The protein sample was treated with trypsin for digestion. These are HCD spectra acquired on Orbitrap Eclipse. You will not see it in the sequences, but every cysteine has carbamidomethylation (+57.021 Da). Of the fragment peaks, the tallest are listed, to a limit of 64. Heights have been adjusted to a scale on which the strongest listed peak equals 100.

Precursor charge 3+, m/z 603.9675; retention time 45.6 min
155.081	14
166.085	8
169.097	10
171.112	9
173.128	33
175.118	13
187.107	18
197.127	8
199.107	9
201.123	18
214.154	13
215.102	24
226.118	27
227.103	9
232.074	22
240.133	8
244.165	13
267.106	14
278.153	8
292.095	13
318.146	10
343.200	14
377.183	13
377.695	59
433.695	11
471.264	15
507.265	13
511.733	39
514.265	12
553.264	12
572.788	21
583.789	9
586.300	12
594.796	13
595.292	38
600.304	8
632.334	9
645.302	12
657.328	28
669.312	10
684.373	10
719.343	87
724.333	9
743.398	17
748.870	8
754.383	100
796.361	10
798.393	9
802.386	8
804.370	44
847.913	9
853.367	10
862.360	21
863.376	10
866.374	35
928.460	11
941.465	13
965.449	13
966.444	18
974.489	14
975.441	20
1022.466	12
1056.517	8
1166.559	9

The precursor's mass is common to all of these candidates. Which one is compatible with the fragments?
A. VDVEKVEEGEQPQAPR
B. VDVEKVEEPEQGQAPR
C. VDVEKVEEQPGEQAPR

C

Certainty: high, 99%
Assigned peaks: 175.118 is y1 | 187.107 is a2 | 215.102 is b2 | 377.695 is y7^2 | 471.264 is y4 | 600.304 is y5 | 657.328 is y6 | 748.870 is y13^2 | 754.383 is y7 | 928.460 is b8 | 1056.517 is b9
Looks chimeric with: ATAVM(+15.99)PDGQFR, charge 2, m/z 604.79; its peaks: 507.265 is y4 | 719.343 is y6 | 866.374 is y7 | 965.449 is y8